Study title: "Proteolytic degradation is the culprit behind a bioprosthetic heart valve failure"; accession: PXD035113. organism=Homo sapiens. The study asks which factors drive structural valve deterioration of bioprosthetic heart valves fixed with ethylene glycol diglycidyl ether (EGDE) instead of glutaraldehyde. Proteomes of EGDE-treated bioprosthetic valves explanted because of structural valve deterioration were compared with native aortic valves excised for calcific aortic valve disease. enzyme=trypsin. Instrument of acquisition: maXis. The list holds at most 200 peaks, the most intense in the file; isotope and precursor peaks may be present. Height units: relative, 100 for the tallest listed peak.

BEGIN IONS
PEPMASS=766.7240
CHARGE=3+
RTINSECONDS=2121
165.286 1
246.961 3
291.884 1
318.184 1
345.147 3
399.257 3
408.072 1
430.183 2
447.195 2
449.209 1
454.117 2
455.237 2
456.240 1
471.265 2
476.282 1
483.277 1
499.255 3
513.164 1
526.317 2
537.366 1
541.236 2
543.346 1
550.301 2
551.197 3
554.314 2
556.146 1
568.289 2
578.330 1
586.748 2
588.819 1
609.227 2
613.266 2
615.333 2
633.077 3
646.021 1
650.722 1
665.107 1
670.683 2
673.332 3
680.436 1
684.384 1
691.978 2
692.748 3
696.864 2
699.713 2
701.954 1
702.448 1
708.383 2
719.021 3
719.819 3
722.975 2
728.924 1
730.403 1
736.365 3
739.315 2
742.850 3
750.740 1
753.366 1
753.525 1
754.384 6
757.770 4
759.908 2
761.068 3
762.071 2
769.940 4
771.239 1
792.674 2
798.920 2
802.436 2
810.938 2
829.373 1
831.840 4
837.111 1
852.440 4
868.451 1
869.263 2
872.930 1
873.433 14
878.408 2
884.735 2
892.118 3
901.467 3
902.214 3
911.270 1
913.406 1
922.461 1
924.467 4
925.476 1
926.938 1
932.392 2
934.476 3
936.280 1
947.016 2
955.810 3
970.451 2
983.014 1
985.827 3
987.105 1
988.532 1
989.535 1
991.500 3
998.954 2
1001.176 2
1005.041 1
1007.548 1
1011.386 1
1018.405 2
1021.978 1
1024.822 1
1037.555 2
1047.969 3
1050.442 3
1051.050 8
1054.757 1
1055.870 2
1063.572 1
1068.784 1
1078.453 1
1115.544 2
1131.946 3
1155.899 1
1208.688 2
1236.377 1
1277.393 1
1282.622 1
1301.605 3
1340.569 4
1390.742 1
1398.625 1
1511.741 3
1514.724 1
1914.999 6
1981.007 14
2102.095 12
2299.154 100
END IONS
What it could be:
#1 (cam)-FLHVPDTFEGHFDGVPVISK | very weak, 20%
#2 FLH(cam)VPDTFEGHFDGVPVISK | very weak, 10%
The fragments leave the site open.
Neutral mass: 2297.150 Da
Fragment assignments for the leading candidate: {"1981.007": "y18", "742.850": "b12(2+)", "878.408": "b15(2+)", "526.317": "y5-17", "455.237": "b3", "554.314": "b4", "926.938": "b16(2+)", "922.461": "y17(2+)", "872.930": "y16(2+)", "318.184": "b2", "543.346": "y5"}